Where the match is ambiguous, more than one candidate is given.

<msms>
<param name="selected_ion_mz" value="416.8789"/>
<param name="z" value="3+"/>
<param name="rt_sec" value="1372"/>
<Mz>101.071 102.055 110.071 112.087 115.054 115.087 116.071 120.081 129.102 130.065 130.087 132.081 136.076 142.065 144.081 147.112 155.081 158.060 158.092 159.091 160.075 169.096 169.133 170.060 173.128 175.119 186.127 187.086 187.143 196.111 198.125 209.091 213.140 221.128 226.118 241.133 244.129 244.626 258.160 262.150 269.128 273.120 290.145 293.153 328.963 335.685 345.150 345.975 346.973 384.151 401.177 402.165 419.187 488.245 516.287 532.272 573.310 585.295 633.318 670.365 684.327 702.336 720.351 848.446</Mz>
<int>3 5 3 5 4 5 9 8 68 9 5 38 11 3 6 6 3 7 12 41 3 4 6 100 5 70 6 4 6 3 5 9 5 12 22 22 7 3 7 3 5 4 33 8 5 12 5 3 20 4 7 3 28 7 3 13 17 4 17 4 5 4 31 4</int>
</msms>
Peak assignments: y_1 +R at 175.119; y_2 +D at 290.145; y_3 +E at 419.187; y_4 +I at 532.272; y_5 +T at 633.318; y_6 +S at 720.351; y_7 +K at 848.446; b_3 +WVD at 401.177; y_1-NH3 at 158.092; y_2-NH3 at 273.120; y_3-NH3 at 402.165; y_6-H2O at 702.336; a_2 at 258.160; E immonium at 102.055; R-NH3 immonium at 112.087; W immonium at 159.091
Interpretation: WVDKSTIEDR, firm, 99%
Mods: none; Chemical formula: C54H85N15O19; Monoisotopic mass: 1247.6146 Da; Mass error: +0.2 ppm; Share of listed intensity explained: 36%; Protein: Peptide chain release factor 3 (prfC, A0A0B6A5U2); Residues: 472-481; Taxon: Priestia megaterium

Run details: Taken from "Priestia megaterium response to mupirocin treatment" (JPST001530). The biological source of the sample is Priestia megaterium NBRC 15308 = ATCC 14581. Sample conditions: strain: NBRC 15308 (ATCC 14581). Enzymatic digestion was performed using trypsin. MS instrument: Q Exactive.